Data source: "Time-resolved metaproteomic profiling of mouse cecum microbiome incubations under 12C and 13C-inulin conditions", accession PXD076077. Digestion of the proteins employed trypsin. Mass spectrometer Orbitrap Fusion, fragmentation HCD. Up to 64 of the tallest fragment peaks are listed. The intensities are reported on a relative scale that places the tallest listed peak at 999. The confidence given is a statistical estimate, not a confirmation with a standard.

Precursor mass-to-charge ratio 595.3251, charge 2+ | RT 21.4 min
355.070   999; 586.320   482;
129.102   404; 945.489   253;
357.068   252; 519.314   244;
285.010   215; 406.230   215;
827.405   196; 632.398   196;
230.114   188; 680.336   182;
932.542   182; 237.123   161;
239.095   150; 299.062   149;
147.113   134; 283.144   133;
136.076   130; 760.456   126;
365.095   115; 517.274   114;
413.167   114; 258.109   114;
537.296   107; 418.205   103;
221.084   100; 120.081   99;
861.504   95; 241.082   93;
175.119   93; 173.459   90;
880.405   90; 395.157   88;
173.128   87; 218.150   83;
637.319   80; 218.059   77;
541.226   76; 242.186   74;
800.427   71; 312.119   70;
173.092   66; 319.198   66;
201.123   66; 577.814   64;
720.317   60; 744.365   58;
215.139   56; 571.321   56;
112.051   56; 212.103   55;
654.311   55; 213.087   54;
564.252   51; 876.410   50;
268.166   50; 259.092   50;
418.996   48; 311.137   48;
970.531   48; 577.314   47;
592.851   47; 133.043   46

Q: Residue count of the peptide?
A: Residues: 11.

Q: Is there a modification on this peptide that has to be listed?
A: No.

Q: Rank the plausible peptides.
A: QEATQILSTAK
Assignment confidence: very high

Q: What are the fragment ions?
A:
mz,ion
129.102,y(1)-H2O
147.113,y(1)
201.123,y(2)-NH3
218.150,y(2)
230.114,a(2)
241.082,b(2)-NH3
258.109,b(2)
311.137,b(3)-H2O
312.119,b(3)-NH3
319.198,y(3)
406.230,y(4)
413.167,b(4)-NH3
519.314,y(5)
541.226,b(5)-NH3
586.320,prec-H2O^2
632.398,y(6)
654.311,b(6)-NH3
760.456,y(7)
861.504,y(8)
932.542,y(9)